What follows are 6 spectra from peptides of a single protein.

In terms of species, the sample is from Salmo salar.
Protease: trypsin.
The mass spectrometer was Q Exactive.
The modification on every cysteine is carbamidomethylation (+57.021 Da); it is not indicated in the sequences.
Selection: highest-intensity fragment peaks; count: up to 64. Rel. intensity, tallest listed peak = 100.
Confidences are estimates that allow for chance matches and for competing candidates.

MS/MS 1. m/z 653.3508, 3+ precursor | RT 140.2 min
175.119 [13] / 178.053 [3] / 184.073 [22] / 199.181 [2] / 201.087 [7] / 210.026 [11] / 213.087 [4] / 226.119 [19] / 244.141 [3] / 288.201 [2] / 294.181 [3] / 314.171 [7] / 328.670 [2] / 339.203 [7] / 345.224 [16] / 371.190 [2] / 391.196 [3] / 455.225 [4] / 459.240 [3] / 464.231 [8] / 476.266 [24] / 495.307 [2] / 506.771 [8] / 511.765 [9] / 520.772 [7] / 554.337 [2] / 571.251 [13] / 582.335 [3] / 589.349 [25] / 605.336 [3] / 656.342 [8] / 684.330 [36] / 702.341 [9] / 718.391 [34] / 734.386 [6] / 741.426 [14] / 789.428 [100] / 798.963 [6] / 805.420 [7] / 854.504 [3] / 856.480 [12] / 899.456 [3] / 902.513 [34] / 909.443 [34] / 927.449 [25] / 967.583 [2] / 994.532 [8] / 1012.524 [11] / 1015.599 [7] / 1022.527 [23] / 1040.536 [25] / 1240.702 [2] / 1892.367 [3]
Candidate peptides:
#1 ETDSRIPQLIAEIM(ox)GLR [99%]
Annotated peaks:
b6-18 684.330
b8-18 909.443
b9 1040.536
b8 927.449
b9-18 1022.527
y3 345.224
y7-64 741.426
b5-18 571.251
y1 175.119
b6 702.341
b9-18^2 511.765
b8^2 464.231
y7 805.420
b9^2 520.772
internal IPQ 339.203
internal IAE 314.171
y6 734.386
b8-18^2 455.225
b2-18 213.087
y8-64 854.504
a8 899.456
y5 605.336
b7-18^2 391.196
y2 288.201

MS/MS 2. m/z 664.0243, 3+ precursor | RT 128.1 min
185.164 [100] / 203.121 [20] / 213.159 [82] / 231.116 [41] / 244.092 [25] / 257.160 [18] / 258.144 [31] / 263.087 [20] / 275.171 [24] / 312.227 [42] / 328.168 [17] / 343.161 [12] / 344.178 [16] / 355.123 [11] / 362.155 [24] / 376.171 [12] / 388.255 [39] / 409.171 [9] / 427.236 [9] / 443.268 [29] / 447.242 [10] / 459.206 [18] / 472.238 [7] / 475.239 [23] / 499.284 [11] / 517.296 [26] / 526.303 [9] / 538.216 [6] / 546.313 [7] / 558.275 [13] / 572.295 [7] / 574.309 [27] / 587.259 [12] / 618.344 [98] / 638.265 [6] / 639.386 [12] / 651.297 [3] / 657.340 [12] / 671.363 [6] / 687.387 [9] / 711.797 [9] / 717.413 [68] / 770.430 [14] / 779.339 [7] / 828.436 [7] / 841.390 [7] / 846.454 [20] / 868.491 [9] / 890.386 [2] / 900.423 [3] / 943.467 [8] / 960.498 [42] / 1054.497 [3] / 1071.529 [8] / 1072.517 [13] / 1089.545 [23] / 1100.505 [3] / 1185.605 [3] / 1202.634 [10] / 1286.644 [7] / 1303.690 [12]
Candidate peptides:
#1 IVVMMITLENEVTELQK [99%]
Annotated peaks:
a2 185.164
y5 618.344
b2 213.159
y6 717.413
b3 312.227
y8 960.498
internal VM 231.116
y3 388.255
y2-17 258.144
b4 443.268
b5 574.309
y4 517.296
internal EN 244.092
internal VMM 362.155
y2 275.171
internal VMMI 475.239
y9 1089.545
internal MM 263.087
internal VM-28 203.121
y7 846.454
y2-18 257.160
internal EVTE 459.206
b7-18 770.430
y9-17 1072.517
internal NEV 343.161
internal MMI 376.171
y4-18 499.284
y10 1202.634
b6 687.387
y8-17 943.467
y9-18 1071.529
y8-17^2 472.238
a5 546.313
y11-17 1286.644
y10-17 1185.605

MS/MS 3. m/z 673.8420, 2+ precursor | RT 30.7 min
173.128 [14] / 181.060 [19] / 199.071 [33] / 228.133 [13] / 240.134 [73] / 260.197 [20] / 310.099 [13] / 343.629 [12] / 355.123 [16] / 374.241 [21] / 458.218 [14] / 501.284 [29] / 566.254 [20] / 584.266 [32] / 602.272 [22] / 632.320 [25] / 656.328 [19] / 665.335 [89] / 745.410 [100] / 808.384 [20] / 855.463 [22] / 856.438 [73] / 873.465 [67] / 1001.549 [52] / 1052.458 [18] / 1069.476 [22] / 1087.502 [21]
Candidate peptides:
#1 ESEKQLEENIK [99%]
Annotated peaks:
y6 745.410
parent-17^2 665.335
y7-17 856.438
y7 873.465
y8 1001.549
b2-18 199.071
b5-18 584.266
y8^2 501.284
y5 632.320
b9-18 1069.476
b5 602.272
y7-18 855.463
b9 1087.502
y3 374.241
y2 260.197
internal NI 228.133

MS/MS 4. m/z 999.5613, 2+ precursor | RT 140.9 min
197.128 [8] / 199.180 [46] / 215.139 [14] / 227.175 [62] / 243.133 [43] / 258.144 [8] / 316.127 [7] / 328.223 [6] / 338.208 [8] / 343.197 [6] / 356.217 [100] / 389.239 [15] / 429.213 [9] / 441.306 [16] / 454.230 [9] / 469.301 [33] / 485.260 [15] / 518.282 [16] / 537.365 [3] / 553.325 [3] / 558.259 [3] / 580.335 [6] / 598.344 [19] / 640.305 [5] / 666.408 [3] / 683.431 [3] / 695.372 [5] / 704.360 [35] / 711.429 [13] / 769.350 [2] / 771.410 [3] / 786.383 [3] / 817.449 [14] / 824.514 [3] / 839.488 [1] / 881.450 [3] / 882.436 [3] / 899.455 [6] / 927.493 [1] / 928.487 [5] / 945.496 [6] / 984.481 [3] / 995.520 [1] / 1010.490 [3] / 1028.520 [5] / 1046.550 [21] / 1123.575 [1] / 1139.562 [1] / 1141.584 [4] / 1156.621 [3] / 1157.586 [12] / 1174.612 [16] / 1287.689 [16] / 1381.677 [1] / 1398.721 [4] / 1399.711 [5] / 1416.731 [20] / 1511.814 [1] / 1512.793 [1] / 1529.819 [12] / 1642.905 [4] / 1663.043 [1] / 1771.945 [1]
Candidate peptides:
#1 ILEIIELQTQIWELEK [99%]
Annotated peaks:
b3 356.217
b2 227.175
a2 199.180
internal LE 243.133
y5 704.360
b4 469.301
y8 1046.550
y11 1416.731
a4 441.306
y10 1287.689
y4 518.282
y9 1174.612
y3 389.239
internal EIIE 485.260
y6 817.449
internal LE-28 215.139
b6 711.429
y12 1529.819
y9-17 1157.586
internal IWE 429.213
y2-18 258.144
b3-18 338.208
internal WE 316.127
y7 945.496
internal LQT 343.197
a3 328.223
y11-17 1399.711
y11-18 1398.721
y13 1642.905
internal WELE 558.259
a6 683.431
b7 824.514
y12-17 1512.793
y7-18 927.493
y14 1771.945
y12-18 1511.814

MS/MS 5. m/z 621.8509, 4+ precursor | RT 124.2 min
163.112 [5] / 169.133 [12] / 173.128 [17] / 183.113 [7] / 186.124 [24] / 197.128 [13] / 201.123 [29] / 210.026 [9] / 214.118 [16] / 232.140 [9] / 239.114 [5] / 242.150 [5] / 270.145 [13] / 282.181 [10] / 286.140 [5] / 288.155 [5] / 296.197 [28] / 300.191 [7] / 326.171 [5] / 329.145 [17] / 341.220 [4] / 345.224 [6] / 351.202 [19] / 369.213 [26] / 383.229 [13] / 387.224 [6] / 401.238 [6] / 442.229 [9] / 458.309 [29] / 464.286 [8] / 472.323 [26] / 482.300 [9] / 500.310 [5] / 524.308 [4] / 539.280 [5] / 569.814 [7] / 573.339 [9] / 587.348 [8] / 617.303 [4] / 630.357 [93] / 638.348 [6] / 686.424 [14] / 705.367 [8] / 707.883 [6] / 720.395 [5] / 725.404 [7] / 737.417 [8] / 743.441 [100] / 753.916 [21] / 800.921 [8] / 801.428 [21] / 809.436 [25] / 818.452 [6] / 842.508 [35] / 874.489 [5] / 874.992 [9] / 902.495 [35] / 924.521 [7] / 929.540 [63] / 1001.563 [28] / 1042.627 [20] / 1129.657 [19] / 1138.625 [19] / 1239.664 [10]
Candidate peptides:
#1 NVDLPVVLQGPITHVTDVDAILR [99%]
Annotated peaks:
y8 902.495
y9 1001.563
internal PVV 296.197
internal GPIT 369.213
y4 472.323
y15-17^2 809.436
a2 186.124
y14^2 753.916
y10 1138.625
b3 329.145
b2 214.118
y6 686.424
y11 1239.664
b4 442.229
y16^2 iso1 874.992
y5 587.348
b7 737.417
y13^2 725.404
y10^2 569.814
b6 638.348
internal VDA 286.140
b5 539.280
y16^2 874.489
internal DLP 326.171
b7-17 720.395
internal VLQ 341.220
Likely also present: ISLSVLGDILGR, charge 2, m/z 621.87; its peaks: b2 201.123, y2 232.140, y3 345.224, b4 401.238, y4 458.309, b5 500.310, y6 630.357, y7 743.441, y8 842.508, y9 929.540, y10 1042.627, y11 1129.657

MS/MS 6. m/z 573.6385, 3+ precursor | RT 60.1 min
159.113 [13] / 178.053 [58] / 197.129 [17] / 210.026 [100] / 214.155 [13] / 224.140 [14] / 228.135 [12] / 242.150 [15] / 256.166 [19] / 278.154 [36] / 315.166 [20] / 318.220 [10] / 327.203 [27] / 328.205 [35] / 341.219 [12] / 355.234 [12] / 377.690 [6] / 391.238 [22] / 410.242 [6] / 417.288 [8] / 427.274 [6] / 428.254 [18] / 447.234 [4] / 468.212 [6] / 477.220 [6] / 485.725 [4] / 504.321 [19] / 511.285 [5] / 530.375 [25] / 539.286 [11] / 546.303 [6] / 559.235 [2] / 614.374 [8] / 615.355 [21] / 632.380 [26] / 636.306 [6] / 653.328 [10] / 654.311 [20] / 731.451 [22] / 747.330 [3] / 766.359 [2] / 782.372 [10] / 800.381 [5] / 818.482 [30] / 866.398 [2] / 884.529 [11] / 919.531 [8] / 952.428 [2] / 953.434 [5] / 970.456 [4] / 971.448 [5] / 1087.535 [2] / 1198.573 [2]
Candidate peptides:
#1 QLKGEDETSVQLIMK [99%]
Annotated peaks:
y2 278.154
y7 818.482
y5 632.380
y6 731.451
y3 391.238
y5-17 615.355
internal KGE 315.166
b6-17 654.311
y4 504.321
internal LKGE 428.254
b2 242.150
b2-18 224.140
a2 214.155
internal VQ 228.135
internal QLI 355.234
internal VQL 341.219
b5-17 539.286
b6-18 653.328
b7-18 782.372
y8 919.531
b4-17 410.242
b7 800.381
b9-18 970.456
b9-18^2 485.725
b11-17 1198.573
b10 1087.535

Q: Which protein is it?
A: Leucine-rich repeat-containing protein DDB_G0290503 isoform X1 (LOC106569441, A0ABM3CUI0).